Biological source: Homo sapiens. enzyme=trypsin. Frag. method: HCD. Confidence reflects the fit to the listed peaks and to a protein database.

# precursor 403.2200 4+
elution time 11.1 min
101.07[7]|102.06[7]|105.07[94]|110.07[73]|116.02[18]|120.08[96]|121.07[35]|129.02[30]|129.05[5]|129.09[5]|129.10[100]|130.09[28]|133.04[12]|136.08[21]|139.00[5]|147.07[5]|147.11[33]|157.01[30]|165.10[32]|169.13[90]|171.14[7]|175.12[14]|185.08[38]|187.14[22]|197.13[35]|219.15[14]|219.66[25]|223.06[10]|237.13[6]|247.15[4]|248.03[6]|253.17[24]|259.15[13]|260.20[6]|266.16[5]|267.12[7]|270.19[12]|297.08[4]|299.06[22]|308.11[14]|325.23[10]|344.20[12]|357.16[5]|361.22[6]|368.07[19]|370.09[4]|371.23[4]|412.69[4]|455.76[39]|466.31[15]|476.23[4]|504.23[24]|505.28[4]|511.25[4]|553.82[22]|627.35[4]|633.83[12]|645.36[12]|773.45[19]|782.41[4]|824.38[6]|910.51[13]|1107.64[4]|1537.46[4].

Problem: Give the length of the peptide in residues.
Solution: The peptide has 13 residues.

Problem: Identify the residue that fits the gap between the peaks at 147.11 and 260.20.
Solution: The gap comes to 113.09. The residue that fits is leucine or isoleucine (L/I), residue mass 113.08.

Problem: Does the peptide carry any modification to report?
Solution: Yes - carbamidomethylation on C4.

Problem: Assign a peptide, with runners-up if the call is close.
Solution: PVFC(cam)PVHKQEQLK [almost certain, 99%]

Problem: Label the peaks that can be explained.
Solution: 101.07 (imm(Q)); 102.06 (imm(E)); 110.07 (imm(H)); 120.08 (imm(F)); 129.10 (y1-H2O); 130.09 (y1-NH3); 133.04 (imm(C(cam))); 147.11 (y1); 169.13 (a2); 197.13 (b2); 219.15 (int(VF-CO)); 237.13 (int(VH)); 247.15 (int(VF)); 259.15 (y4²⁺); 260.20 (y2); 266.16 (int(HK)); 308.11 (int(FC(cam))); 344.20 (b3); 357.16 (int(C(cam)PV)); 371.23 (y3-NH3); 455.76 (y7²⁺); 476.23 (a4); 504.23 (b4); 553.82 (y9²⁺); 627.35 (y5-H2O); 645.36 (y5); 773.45 (y6); 910.51 (y7)

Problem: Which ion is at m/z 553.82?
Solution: m/z: 553.82 | Ion: y9²⁺ | Description: the last 9 residues (PVHKQEQLK), charge 2+

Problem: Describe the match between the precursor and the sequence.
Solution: Compared with the calculated m/z (403.2184), the error amounts to +3.9 ppm.